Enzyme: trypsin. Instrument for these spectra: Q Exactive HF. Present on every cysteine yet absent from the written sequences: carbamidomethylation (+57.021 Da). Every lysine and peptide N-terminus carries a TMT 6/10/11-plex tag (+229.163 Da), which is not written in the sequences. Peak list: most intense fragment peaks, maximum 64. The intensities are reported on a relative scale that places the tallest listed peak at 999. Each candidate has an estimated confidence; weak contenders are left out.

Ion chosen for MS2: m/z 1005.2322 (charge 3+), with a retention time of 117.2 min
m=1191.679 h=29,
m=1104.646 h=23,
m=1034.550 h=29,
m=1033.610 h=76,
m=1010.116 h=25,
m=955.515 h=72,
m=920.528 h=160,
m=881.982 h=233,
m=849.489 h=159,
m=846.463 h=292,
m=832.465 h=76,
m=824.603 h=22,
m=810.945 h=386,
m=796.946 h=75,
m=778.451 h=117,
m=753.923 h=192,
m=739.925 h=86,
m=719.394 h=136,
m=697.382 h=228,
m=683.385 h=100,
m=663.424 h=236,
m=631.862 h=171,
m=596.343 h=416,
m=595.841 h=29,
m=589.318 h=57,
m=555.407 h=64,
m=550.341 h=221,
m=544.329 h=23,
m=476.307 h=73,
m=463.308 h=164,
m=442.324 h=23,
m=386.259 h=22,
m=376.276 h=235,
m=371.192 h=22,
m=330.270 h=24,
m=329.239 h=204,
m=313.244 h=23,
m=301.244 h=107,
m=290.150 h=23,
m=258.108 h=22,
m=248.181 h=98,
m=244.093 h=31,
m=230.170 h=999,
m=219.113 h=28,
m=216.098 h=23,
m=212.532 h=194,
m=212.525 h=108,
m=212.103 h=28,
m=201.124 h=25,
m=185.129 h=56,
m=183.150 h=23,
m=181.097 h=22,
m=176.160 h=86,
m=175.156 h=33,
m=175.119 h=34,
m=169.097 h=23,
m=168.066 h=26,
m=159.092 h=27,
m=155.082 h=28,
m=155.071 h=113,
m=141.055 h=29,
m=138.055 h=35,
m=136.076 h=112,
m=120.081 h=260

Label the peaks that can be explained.
120.081,imm(F)
185.129,AL internal
201.124,IS internal
216.098,QD-CO internal
219.113,AF internal
230.170,whole tag
244.093,QD internal
258.108,AAD internal
290.150,AAF internal
301.244,a1
329.239,b1
371.192,LAAD internal
376.276,y1
463.308,y2
476.307,b2
544.329,KDA internal
550.341,y3
596.343,b6++
631.862,b7++
663.424,y4
697.382,b8++
719.394,b4
753.923,b9++
778.451,y5
810.945,b10++
832.465,y6-NH3
846.463,b11++
849.489,y6
881.982,b12++
920.528,y7
955.515,b13++
1033.610,y8
1104.646,y9
1191.679,b6

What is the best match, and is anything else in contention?
VFQDKDAMLNAAFALAADISSK
P(correct): 0.90

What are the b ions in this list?
b1, b2, b4, b6, b7, b8, b9, b10, b11, b12 and b13.